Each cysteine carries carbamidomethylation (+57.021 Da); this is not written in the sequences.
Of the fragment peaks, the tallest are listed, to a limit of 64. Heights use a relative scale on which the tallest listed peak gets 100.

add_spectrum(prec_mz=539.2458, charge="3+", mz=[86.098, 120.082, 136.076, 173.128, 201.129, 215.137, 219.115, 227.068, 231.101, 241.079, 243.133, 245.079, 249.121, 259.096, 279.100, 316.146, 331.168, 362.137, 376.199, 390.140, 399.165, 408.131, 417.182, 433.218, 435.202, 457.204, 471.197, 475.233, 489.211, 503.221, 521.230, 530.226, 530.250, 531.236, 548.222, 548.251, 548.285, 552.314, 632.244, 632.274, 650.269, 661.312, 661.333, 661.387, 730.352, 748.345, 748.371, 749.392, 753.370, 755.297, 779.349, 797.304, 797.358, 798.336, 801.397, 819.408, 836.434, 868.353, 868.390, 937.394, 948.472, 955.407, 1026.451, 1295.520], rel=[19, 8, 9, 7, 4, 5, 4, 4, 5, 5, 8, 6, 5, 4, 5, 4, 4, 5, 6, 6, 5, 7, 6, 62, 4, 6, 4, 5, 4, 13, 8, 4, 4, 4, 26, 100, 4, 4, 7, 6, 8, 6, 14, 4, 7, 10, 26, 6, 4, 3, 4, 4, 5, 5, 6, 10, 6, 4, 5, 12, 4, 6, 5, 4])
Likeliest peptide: EDYIEFASLDGSNR, probability 99%
Formula: C69H102N18O27
Theoretical neutral mass: 1614.7162 Da
Mass error: -0.4 ppm
Explained intensity: 65%
Bond coverage: 9 of 13
Protein match: Prolow-density lipoprotein receptor-related protein 1 (LRP1, Q07954)
Residues: 3210-3223
Organism: Homo sapiens
Precursor neutral mass: 1614.716 Da
Order not fixed by the main ion series: E1-D2, Y3-I4, S12-R14
Assigned peaks:
376.20: y3
433.22: y4
548.25: y5
661.33: y6
331.17: y6^2
748.37: y7
819.41: y8
245.08: b2
521.23: b4
650.27: b5
797.36: b6
868.39: b7
955.41: b8
530.23: y5-H2O
730.35: y7-H2O
801.40: y8-H2O
948.47: y9-H2O
475.23: y9-NH3^2
227.07: b2-H2O
390.14: b3-H2O
503.22: b4-H2O
632.24: b5-H2O
937.39: b8-H2O
219.12: int FA
279.10: int DY
86.10: immonium L/I
120.08: immonium F
136.08: immonium Y

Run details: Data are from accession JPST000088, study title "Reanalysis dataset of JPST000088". The sample was taken from Homo sapiens. Proteins were cut into peptides with trypsin. Acquired on TripleTOF 5600.